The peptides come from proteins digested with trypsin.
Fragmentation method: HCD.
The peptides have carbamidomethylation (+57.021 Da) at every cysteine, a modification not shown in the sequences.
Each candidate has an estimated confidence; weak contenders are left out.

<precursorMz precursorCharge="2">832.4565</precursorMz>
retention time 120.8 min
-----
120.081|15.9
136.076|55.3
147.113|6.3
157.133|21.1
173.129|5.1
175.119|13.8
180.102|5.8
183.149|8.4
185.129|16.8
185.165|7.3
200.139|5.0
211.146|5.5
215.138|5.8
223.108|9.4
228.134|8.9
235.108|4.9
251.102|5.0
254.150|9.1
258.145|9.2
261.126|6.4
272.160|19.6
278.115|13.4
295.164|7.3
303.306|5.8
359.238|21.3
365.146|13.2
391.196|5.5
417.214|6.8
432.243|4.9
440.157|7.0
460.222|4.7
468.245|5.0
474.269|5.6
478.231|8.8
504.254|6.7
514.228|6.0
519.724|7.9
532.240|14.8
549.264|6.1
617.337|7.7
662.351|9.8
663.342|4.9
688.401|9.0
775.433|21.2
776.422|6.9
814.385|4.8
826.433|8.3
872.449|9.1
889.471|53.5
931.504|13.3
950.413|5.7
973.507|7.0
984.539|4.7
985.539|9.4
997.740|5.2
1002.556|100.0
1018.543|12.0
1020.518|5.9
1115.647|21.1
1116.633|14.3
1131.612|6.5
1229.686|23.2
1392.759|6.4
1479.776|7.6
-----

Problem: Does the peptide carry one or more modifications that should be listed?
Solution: No modifications to list.

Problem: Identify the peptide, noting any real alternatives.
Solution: ALSYNIINSTIDALR
Chance of being right: 0.99
Other possibilities: nothing close

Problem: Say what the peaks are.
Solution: 136.076 (Y immonium) | 157.133 (a2) | 175.119 (y1) | 185.129 (b2) | 200.139 (int(NI-CO)) | 215.138 (int(TI)) | 223.108 (int(SY-CO)) | 228.134 (int(NI)) | 251.102 (int(SY)) | 254.150 (b3-H2O) | 272.160 (b3) | 278.115 (int(YN)) | 359.238 (y3) | 365.146 (int(SYN)) | 391.196 (int(YNI)) | 417.214 (b4-H2O) | 474.269 (y4) | 478.231 (int(LSYN)) | 532.240 (b5-NH3) | 549.264 (b5) | 662.351 (b6) | 688.401 (y6) | 775.433 (b7) | 872.449 (b8-NH3) | 889.471 (b8) | 984.539 (y9-H2O) | 985.539 (y9-NH3) | 1002.556 (y9) | 1115.647 (y10) | 1229.686 (y11) | 1392.759 (y12) | 1479.776 (y13)

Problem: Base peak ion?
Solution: That peak, m/z 1002.556, is y9: the last 9 residues (INSTIDALR), charge 1+.

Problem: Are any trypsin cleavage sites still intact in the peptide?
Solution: No, none.

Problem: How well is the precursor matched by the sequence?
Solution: The computed m/z is 832.4543; the error is therefore +2.6 ppm.

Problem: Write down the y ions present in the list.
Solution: y1, y3, y4, y6, y9, y10, y11, y12 and y13.